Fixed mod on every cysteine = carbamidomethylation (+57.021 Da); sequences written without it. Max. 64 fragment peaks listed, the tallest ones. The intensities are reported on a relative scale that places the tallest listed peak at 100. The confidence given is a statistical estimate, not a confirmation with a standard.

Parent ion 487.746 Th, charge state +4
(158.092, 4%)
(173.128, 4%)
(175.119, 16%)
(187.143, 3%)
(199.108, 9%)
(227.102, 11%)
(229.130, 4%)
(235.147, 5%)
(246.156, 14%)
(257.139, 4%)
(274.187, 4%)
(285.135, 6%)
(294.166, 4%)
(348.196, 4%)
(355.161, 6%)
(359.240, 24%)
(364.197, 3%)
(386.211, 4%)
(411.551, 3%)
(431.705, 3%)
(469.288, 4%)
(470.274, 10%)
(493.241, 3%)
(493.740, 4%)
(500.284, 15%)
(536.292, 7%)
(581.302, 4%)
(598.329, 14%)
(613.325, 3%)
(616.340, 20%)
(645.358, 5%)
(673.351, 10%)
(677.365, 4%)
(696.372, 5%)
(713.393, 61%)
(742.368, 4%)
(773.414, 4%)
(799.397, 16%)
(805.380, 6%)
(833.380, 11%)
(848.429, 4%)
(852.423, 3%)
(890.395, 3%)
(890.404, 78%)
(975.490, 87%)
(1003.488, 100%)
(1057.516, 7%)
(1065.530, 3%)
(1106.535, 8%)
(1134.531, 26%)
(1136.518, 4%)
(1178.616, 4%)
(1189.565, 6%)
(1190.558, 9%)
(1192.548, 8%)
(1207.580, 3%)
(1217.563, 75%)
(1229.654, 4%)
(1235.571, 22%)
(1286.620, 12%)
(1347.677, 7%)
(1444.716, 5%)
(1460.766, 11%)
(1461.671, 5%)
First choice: HRIEHCGLMTPEQIAR (confident)
Mods: only the fixed ones
Elemental formula: C81H134N28O24S2
Theoretical neutral mass: 1946.9567 Da
Matched intensity: 78%
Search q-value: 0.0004
Observed mass: 1946.955 Da
Residues the ladder does not order: H1-R2, I3-E4
What each peak is: 175.119: y1, 246.156: y2, 359.240: y3, 616.340: y5, 713.393: y6, 294.166: b2, 536.292: b4, 673.351: b5, 833.380: b6, 890.404: b7, 1003.488: b8, 1134.531: b9, 1235.571: b10, 1461.671: b12, 158.092: y1-17, 229.130: y2-17, 469.288: y4-18, 470.274: y4-17, 598.329: y5-18, 696.372: y6-17, 348.196: y6-18^2+, 493.241: b8-18^2+, 1217.563: b10-18, 645.358: a5, 975.490: a8, 1106.535: a9, 1207.580: a10, 199.108: int. TP, 227.102: int. PE, 355.161: int. PEQ, 493.740: b8-18^2+ iso1

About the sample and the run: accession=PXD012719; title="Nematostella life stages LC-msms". Organism(s): Nematostella vectensis. The enzyme used for digestion was trypsin. Source instrument: Q Exactive. Peaks come from MaxQuant's processed lists, in which most multiply charged fragments are given as 1+.